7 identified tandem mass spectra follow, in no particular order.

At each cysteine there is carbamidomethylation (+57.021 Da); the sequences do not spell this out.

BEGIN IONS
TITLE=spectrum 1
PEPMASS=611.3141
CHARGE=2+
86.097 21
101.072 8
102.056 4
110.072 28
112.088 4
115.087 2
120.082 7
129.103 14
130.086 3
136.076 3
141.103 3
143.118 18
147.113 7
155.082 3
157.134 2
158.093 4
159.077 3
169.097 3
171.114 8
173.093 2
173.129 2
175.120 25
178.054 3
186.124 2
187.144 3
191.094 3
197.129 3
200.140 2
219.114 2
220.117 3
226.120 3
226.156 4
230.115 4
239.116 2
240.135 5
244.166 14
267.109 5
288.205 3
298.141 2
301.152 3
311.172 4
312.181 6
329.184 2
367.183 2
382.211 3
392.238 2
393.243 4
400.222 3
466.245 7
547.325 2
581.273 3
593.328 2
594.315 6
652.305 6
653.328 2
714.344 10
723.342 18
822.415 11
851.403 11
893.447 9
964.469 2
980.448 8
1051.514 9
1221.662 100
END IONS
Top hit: AVSAAVAADQYR - 0.99
Molecular formula: C52H84N16O18 | Explained intensity: 33%
Assignments: {"175.120": "y1", "143.118": "a2", "723.342": "y6", "822.415": "y7", "893.447": "y8", "1051.514": "y10", "171.114": "b2", "101.072": "imm(Q)", "466.245": "y3", "652.305": "y5", "240.135": "b3-H2O", "230.115": "internal-SAA", "311.172": "b4-H2O", "158.093": "y1-NH3", "112.088": "imm(R-NH3)", "136.076": "imm(Y)", "581.273": "y4", "382.211": "b5-H2O", "400.222": "b5", "329.184": "b4", "964.469": "y9"}

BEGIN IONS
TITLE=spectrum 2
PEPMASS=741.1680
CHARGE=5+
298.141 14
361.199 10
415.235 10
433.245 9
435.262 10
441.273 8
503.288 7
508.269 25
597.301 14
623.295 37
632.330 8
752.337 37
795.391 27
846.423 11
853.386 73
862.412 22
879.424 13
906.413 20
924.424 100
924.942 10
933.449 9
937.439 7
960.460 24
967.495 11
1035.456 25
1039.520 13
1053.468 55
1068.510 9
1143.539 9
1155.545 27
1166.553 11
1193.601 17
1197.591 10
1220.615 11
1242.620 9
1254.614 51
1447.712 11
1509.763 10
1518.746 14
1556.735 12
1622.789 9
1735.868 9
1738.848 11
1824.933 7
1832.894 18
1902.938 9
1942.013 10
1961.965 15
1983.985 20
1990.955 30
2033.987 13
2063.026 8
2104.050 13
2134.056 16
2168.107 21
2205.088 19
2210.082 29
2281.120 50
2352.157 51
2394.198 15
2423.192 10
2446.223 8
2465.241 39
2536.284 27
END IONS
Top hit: IAFTISWQPSHSRPPHVPEPEAALEATEDFWR - 0.90
Molecular formula: C170H245N45O49 | Explained intensity: 43%
Assignments: {"924.424": "y7", "853.386": "y6", "1053.468": "y8", "2465.241": "b22", "752.337": "y5", "623.295": "y4", "2536.284": "b23", "508.269": "y3", "1035.456": "y8-H2O", "2168.107": "b19", "906.413": "y7-H2O", "2394.198": "b21", "298.141": "internal-PEA", "1166.553": "y9", "361.199": "y2", "1942.013": "b17", "415.235": "b4-H2O", "433.245": "b4", "1824.933": "b16-H2O"}

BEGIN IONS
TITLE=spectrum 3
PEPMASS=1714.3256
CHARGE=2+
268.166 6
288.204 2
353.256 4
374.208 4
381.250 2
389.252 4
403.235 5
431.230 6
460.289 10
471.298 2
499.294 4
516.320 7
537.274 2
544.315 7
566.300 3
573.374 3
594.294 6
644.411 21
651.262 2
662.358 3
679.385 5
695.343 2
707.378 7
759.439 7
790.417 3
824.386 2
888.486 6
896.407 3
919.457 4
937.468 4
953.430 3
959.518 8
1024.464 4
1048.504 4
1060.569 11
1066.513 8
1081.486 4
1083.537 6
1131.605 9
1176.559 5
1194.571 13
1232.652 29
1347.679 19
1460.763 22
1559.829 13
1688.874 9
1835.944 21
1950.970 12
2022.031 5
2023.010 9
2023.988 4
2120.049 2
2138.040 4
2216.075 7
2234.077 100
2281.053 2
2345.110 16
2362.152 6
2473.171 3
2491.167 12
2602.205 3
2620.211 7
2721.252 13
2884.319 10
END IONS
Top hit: IGPLYYTEEQPDADFEVLDTATAEDAIATLR - 0.99
Molecular formula: C152H231N35O55 | Explained intensity: 79%
Assignments: {"2234.077": "y21", "1232.652": "y12", "1460.763": "y14", "644.411": "y6", "1835.944": "y17", "1347.679": "y13", "2345.110": "y22-NH3", "1194.571": "b10", "1559.829": "y15", "1950.970": "y18", "1060.569": "y10", "460.289": "y4", "1131.605": "y11", "1688.874": "y16", "1066.513": "b9", "959.518": "y9", "707.378": "b6", "2216.075": "y21-H2O", "759.439": "y7", "544.315": "b5", "516.320": "a5", "2362.152": "y22", "268.166": "b3", "888.486": "y8", "431.230": "internal-GPLY", "679.385": "a6", "1176.559": "b10-H2O", "937.468": "b8", "374.208": "internal-PLY", "389.252": "y3", "919.457": "b8-H2O", "1048.504": "b9-H2O", "353.256": "a4", "573.374": "y5", "790.417": "b7-H2O", "2473.171": "y23-H2O", "2602.205": "y24-H2O", "288.204": "y2", "381.250": "b4", "537.274": "internal-PLYY"}

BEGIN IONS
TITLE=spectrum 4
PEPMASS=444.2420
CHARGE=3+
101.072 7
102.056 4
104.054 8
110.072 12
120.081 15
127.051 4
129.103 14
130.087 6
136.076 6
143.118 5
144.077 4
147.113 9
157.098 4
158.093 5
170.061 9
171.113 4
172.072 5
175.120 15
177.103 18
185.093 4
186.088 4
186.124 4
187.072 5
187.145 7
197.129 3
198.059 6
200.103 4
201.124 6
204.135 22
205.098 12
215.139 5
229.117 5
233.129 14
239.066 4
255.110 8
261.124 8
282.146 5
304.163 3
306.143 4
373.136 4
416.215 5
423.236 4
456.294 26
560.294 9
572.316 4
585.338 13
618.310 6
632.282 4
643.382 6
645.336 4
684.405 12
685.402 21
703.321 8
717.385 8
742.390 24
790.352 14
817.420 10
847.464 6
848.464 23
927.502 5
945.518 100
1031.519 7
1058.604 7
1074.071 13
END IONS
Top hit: NGTIPYLRPDGK - 0.99
Molecular formula: C59H95N17O18 | Explained intensity: 43%
Assignments: {"945.518": "y8", "742.390": "internal-PYLRPD", "848.464": "y7", "204.135": "y2", "685.402": "y6", "129.103": "y1-H2O", "147.113": "y1", "255.110": "b3-H2O", "1058.604": "y9", "130.087": "y1-NH3", "136.076": "imm(Y)", "416.215": "y4", "172.072": "b2", "927.502": "y8-H2O", "186.124": "y2-H2O", "144.077": "a2", "572.316": "y5"}

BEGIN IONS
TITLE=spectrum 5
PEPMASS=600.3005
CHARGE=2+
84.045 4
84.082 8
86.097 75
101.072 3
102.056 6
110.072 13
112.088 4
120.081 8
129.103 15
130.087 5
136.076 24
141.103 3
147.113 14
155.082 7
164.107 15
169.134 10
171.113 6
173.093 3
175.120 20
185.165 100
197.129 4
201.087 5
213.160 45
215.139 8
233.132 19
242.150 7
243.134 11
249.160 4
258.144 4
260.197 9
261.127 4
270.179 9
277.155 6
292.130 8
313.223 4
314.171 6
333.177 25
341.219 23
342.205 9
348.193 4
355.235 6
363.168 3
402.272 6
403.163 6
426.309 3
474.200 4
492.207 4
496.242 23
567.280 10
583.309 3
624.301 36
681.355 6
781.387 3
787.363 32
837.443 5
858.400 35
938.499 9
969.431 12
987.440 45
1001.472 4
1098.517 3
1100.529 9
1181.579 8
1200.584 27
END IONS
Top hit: VLEAYGAYGEK - 0.99
Molecular formula: C55H82N12O18 | Explained intensity: 67%
Assignments: {"185.165": "a2", "86.097": "imm(L/I)", "987.440": "y9", "213.160": "b2", "624.301": "y6", "858.400": "y8", "787.363": "y7", "333.177": "y3", "136.076": "imm(Y)", "496.242": "y4", "129.103": "y1-H2O", "147.113": "y1", "969.431": "y9-H2O", "243.134": "internal-LE", "567.280": "y5", "342.205": "b3", "1100.529": "y10", "84.082": "imm(K-NH3)", "215.139": "internal-LE-CO", "292.130": "internal-AYG", "102.056": "imm(E)", "314.171": "internal-LEA", "130.087": "y1-NH3", "201.087": "internal-EA", "84.045": "imm(E-H2O)", "258.144": "y2-H2O", "173.093": "internal-EA-CO", "363.168": "internal-AYGA"}

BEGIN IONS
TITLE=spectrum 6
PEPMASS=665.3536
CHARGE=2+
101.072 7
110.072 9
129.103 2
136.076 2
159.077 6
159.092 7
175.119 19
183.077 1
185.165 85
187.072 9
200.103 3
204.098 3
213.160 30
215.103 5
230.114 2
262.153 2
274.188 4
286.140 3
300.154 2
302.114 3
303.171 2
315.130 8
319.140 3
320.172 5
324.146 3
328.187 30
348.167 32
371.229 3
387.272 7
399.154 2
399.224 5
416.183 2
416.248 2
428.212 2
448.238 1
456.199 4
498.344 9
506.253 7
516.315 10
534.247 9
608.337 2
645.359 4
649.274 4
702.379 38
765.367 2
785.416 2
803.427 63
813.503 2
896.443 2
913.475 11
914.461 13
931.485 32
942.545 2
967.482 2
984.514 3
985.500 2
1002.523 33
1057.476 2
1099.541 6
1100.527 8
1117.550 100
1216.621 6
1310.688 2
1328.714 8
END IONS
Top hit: LVDAQTGEELVR - 0.99
Molecular formula: C56H96N16O21 | Explained intensity: 80%
Assignments: {"1117.550": "y10", "185.165": "a2", "803.427": "y7", "702.379": "y6", "1002.523": "y9", "931.485": "y8", "328.187": "b3", "213.160": "b2", "175.119": "y1", "914.461": "y8-NH3", "913.475": "y8-H2O", "516.315": "y4", "187.072": "internal-DA", "1100.527": "y10-NH3", "315.130": "internal-DAQ", "101.072": "imm(Q)", "387.272": "y3", "1099.541": "y10-H2O", "1216.621": "y11", "159.077": "internal-TG", "399.224": "b4", "215.103": "internal-VD", "645.359": "y5", "274.188": "y2", "200.103": "internal-AQ", "371.229": "a4", "984.514": "y9-H2O", "286.140": "internal-VDA", "785.416": "y7-H2O", "985.500": "y9-NH3", "230.114": "internal-QT"}

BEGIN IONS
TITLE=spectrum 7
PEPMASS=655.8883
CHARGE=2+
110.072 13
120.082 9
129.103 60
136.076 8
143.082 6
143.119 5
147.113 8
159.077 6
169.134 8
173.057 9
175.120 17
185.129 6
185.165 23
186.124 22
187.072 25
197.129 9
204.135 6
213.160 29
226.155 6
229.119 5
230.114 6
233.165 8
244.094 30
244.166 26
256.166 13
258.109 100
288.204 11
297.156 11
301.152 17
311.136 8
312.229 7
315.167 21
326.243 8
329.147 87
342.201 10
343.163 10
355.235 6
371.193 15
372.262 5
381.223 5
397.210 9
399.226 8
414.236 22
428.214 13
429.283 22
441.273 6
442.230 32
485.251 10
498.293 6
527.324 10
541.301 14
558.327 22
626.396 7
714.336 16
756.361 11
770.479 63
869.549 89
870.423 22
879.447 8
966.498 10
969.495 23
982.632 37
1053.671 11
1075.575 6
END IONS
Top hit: ADAAIVLVEGKPK - 0.99
Molecular formula: C59H103N15O18 | Explained intensity: 74%
Assignments: {"258.109": "b3", "869.549": "y8", "329.147": "b4", "770.479": "y7", "129.103": "y1-H2O", "982.632": "y9", "442.230": "b5", "213.160": "internal-IV", "244.166": "y2", "187.072": "b2", "185.165": "internal-IV-CO", "429.283": "y4", "414.236": "a5", "186.124": "internal-GK", "558.327": "y5", "315.167": "internal-EGK", "301.152": "a4", "371.193": "internal-DAAI", "541.301": "b6", "256.166": "internal-AAI", "1053.671": "y10", "297.156": "internal-EGK-H2O", "342.201": "internal-LVE", "147.113": "y1", "326.243": "internal-IVL", "399.226": "internal-LVEG", "311.136": "b4-H2O", "312.229": "internal-VLV", "441.273": "internal-VLVE", "355.235": "y3-NH3", "230.114": "a3", "226.155": "y2-H2O", "143.082": "internal-AA", "185.129": "internal-AI", "159.077": "a2", "229.119": "internal-VE", "372.262": "y3"}

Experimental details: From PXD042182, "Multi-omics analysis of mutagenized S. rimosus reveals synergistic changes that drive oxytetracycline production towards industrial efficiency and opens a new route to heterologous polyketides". The sample derives from Streptomyces rimosus subsp. rimosus. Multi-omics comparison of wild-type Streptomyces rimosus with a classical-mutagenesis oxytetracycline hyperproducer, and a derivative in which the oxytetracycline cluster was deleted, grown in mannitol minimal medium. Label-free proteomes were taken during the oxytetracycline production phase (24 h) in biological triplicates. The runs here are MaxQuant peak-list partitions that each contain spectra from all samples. Glass-bead lysis in ammonium bicarbonate, trifluoroethanol, DTT/iodoacetamide, trypsin digestion, SepPak cleanup; nanoLC C18 67 min gradient on Q Exactive Plus, data-dependent top 10 HCD; MaxQuant label-free quantification. Proteolysis: trypsin. The peak lists were processed by MaxQuant, which moves fragments of known charge to their 1+ m/z.